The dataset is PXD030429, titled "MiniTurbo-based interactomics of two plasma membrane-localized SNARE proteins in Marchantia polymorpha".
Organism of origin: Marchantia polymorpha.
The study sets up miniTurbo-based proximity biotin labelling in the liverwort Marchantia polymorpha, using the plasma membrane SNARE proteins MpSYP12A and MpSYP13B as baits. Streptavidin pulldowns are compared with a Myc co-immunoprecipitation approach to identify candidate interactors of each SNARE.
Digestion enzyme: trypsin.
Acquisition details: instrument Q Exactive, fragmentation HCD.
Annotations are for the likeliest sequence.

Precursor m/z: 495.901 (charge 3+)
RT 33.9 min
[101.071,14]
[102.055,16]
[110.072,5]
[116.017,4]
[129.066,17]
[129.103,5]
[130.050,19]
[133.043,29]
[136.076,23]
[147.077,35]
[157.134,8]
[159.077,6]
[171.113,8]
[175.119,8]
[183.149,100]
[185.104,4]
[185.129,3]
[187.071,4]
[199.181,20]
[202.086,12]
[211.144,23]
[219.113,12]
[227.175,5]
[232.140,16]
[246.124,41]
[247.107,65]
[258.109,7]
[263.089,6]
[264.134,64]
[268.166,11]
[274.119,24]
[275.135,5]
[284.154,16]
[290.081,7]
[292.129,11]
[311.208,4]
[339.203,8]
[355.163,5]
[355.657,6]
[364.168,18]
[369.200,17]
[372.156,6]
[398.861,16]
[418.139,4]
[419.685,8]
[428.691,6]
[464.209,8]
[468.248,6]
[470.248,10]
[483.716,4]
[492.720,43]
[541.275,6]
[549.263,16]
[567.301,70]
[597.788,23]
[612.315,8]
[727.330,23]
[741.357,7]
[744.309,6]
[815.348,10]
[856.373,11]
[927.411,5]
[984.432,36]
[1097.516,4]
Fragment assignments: 175.119 -> y1, 232.140 -> y2, 369.200 -> y3, 185.104 -> y3++, 470.248 -> y4, 567.301 -> y5, 284.154 -> y5++, 727.330 -> y6, 364.168 -> y6++, 856.373 -> y7, 428.691 -> y7++, 927.411 -> y8, 464.209 -> y8++, 984.432 -> y9, 492.720 -> y9++, 1097.516 -> y10, 549.263 -> y10++, 597.788 -> y11++, 398.861 -> y11+++, 292.129 -> b2, 355.163 -> y6-H2O++, 355.657 -> y6-NH3++, 419.685 -> y7-H2O++, 483.716 -> y9-H2O++, 274.119 -> b2-H2O, 372.156 -> b3-NH3, 541.275 -> b5-H2O, 612.315 -> b6-H2O, 741.357 -> b7-H2O, 101.071 -> a1, 264.134 -> a2, 129.066 -> internal-GA, 171.113 -> internal-IG, 183.149 -> internal-PI-CO, 211.144 -> internal-PI, 258.109 -> internal-GAE, 268.166 -> internal-PIG, 290.081 -> internal-EC(+57.02), 339.203 -> internal-PIGA, 418.139 -> internal-GAEC(+57.02), 468.248 -> internal-PIGAE, 102.055 -> E immonium, 110.072 -> H immonium, 133.043 -> C(cam) immonium, 136.076 -> Y immonium
Sequence: QYPIGAEC(+57.02)PTHGR, probability 0.99
Elemental formula: C63H96N20O20S; Monoisotopic mass: 1484.6830 Da; Intensity explained: 74%; Cleavages seen: 11 of 12; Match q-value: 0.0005; Precursor neutral mass: 1484.681 Da; Order not fixed by the main ion series: Q1-Y2